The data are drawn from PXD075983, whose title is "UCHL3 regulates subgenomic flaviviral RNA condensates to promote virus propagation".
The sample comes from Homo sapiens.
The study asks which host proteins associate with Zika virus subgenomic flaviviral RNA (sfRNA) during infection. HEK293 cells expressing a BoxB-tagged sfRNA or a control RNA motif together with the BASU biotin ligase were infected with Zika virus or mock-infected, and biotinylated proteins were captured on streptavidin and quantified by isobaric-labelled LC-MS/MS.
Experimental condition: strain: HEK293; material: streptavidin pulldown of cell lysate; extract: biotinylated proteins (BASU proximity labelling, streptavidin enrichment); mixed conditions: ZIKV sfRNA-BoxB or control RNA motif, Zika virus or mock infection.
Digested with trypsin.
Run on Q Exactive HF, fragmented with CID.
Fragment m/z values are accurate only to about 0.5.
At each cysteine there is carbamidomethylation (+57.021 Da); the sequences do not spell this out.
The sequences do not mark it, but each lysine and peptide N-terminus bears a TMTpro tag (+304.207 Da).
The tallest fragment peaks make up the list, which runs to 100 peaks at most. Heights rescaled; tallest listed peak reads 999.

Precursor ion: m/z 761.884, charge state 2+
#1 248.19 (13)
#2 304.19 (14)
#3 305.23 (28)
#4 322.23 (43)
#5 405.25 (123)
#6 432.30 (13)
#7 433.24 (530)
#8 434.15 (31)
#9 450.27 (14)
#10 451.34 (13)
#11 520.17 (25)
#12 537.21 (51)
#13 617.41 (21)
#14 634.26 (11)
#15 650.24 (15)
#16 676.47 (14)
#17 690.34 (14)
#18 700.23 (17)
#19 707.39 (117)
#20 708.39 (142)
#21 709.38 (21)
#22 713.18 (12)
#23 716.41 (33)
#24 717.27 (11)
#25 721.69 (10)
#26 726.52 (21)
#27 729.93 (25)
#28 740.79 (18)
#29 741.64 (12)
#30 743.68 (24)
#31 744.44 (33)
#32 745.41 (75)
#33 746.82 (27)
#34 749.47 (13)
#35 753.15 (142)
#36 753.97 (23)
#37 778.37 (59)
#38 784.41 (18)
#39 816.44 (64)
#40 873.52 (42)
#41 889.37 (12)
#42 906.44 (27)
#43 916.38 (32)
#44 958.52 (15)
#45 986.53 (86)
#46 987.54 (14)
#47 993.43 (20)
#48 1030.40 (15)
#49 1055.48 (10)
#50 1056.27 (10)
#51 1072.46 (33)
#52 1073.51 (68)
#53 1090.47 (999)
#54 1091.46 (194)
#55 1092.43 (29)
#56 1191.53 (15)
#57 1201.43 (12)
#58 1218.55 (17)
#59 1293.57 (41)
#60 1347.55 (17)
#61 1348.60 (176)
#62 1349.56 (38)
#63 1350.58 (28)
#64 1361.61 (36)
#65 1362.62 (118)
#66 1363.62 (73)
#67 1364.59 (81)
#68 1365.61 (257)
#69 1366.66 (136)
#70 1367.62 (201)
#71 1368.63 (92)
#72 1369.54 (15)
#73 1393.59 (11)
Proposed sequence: QPSQAGLSCDR
Est. probability: 0.99
Runners-up: none in contention
Molecular formula: C55[13C]7H104N18[15N]2O22S
Theoretical neutral mass: 1521.7530 Da
Backbone bonds with an ion: 8 of 10
Taxon: Homo sapiens
Precursor neutral mass: 1521.753 Da
Matched peaks: 537.21 = y4, 707.39 = y6 +GL, 778.37 = y7 +A, 906.44 = y8 +Q, 993.43 = y9 +S, 1090.47 = y10 +P, 433.24 = b1 +Q, 617.41 = b3 +PS, 745.41 = b4 +Q, 816.44 = b5 +A, 873.52 = b6 +G, 986.53 = b7 +L, 1348.60 = b10 +SCD, 520.17 = y4-NH3, 1072.46 = y10-H2O, 405.25 = a1, 753.15 = p-H2O++, 434.15 = b1 isotope, 987.54 = b7 isotope, 1091.46 = y10 isotope, 1349.56 = b10 isotope